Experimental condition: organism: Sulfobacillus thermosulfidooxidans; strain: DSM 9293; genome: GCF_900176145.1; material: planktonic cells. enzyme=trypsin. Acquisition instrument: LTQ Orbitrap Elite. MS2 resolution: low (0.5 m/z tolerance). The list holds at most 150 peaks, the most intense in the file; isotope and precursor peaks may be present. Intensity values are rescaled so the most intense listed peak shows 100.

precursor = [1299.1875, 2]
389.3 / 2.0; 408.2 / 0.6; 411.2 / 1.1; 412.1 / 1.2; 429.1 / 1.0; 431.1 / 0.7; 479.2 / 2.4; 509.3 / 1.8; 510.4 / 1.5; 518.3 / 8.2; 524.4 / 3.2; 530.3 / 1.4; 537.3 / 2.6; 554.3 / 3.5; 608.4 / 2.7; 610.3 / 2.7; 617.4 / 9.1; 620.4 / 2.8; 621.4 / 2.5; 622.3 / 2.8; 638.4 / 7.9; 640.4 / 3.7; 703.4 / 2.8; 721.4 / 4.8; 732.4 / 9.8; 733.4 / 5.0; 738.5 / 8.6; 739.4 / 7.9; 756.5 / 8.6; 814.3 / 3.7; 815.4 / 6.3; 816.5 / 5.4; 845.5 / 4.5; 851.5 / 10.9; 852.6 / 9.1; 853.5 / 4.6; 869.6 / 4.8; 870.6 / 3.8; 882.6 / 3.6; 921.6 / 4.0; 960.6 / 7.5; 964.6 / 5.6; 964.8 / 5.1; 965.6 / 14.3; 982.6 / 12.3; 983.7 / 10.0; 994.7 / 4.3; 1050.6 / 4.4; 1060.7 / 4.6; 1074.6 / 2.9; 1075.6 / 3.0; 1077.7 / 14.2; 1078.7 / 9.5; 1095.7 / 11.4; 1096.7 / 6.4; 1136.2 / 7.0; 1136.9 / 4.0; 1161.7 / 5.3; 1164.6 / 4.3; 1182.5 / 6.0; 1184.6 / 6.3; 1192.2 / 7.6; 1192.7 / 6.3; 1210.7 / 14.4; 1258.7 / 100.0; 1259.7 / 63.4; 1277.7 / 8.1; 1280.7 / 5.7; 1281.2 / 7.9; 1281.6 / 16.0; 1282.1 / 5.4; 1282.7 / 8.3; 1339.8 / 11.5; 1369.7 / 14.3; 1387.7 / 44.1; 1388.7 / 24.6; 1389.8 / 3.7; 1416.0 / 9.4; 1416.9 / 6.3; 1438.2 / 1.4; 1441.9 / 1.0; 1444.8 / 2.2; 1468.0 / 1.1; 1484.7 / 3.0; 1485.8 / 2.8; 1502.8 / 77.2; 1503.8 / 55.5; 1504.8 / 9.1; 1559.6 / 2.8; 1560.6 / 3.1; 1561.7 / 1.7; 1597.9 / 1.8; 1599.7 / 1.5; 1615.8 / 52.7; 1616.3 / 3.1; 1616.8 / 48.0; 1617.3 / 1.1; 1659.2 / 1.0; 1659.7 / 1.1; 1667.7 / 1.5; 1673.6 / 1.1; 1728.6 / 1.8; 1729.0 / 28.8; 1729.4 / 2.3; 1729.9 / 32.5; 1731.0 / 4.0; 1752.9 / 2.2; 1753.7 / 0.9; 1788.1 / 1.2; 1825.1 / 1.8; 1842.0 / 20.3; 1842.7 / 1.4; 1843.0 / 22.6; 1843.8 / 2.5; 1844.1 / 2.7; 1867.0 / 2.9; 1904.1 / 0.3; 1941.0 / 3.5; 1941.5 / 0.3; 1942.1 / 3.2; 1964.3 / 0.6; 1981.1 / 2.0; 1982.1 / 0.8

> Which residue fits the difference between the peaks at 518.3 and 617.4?
Peak-to-peak difference 99.1; matches valine (V), residue mass 99.1.

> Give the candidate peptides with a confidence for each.
* TLLTGGNVLLLDEPSNDLDVETLR (99%)

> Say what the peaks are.
mz,ion
389.3,y3
518.3,y4
617.4,y5
640.4,b7-NH3
732.4,y6
733.4,y6 13C
738.5,b8-H2O
756.5,b8
845.5,y7
851.5,b9-H2O
869.6,b9
921.6,y16++
960.6,y8
964.6,b10-H2O
965.6,b10-NH3
982.6,b10
1074.6,y9
1077.7,b11-H2O
1095.7,b11
1096.7,b11 13C
1161.7,y10
1192.2,y22++
1192.7,b12-H2O
1210.7,b12
1258.7,y11
1259.7,y11 13C
1339.8,b13
1369.7,y12-H2O
1387.7,y12
1388.7,y12 13C
1484.7,y13-H2O
1502.8,y13
1503.8,y13 13C
1597.9,y14-H2O
1615.8,y14
1729.0,y15
1752.9,b17
1753.7,b17 13C
1842.0,y16
1941.0,y17
1981.1,b19
1982.1,b19 13C

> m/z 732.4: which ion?
m/z 732.4 is assigned as y6, that is, the last 6 residues (DVETLR), charge 1+.

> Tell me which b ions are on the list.
b8, b9, b10, b11, b12, b13, b17 and b19.

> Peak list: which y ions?
y3, y4, y5, y6, y7, y8, y9, y10, y11, y12, y13, y14, y15, y16, y17 and y22.

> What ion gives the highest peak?
m/z 1258.7 is labelled y11, which refers to the last 11 residues (PSNDLDVETLR), charge 1+.